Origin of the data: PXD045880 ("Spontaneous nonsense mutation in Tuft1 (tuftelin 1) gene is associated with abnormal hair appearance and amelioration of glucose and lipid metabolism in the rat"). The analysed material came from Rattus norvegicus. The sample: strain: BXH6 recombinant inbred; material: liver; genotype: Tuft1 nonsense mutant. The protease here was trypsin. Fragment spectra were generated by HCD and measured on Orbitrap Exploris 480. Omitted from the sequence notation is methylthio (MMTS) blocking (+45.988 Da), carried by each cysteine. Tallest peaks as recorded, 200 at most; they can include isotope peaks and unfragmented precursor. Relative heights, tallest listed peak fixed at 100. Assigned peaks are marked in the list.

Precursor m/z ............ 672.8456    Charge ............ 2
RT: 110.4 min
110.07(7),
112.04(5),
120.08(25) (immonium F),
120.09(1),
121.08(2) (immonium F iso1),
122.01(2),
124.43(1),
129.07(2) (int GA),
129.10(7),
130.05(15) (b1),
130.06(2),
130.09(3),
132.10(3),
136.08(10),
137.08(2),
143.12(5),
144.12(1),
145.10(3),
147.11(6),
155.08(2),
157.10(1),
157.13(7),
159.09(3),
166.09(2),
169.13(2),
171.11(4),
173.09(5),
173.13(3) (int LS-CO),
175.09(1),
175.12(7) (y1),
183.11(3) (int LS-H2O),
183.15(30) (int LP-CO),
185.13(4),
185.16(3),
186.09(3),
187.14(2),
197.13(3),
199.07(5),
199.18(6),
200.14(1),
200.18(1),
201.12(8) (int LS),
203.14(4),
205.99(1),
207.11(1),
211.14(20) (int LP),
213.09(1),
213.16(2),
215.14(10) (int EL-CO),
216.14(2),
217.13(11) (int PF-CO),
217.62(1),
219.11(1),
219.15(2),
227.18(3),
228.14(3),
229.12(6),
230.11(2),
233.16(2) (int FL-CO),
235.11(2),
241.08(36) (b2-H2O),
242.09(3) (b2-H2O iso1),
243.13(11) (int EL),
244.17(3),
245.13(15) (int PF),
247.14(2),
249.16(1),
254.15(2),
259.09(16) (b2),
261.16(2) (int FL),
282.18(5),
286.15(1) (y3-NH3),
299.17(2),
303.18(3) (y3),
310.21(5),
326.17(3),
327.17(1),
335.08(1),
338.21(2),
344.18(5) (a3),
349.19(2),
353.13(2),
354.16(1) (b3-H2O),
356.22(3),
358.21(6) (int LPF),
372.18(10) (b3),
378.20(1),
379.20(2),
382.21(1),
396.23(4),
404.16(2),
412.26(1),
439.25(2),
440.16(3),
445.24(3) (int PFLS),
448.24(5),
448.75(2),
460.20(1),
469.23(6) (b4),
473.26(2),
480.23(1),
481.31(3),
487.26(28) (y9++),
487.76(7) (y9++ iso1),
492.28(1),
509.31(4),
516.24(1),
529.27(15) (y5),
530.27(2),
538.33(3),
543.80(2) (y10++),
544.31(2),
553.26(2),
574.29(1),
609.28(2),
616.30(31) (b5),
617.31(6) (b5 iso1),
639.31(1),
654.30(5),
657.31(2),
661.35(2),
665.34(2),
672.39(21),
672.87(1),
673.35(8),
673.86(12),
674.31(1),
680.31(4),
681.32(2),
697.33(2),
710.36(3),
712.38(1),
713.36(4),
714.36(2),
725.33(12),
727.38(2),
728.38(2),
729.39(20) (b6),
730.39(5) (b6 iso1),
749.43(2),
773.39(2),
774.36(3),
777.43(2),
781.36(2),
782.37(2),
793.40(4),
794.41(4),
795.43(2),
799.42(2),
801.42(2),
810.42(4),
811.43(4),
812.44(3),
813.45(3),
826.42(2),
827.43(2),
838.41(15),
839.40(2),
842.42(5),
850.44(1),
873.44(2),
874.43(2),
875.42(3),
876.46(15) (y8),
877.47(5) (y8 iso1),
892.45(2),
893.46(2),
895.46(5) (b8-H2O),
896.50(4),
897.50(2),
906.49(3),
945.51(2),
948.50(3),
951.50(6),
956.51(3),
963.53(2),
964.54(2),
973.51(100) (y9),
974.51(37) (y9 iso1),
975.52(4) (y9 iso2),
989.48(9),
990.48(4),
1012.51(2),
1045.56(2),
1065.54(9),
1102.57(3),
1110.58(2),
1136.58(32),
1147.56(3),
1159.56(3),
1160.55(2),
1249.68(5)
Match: (+42.01)-SELPFLSPEGAR
How sure: 0.99
Monoisotopic mass: 1343.6721 Da
Precursor error: +3.4 ppm
Share of listed intensity explained: 52%
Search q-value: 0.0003
Protein match: ATP-binding cassette sub-family G member 5 (Abcg5, Q99PE7)
Taxon: Rattus norvegicus
Neutral mass: 1343.677 Da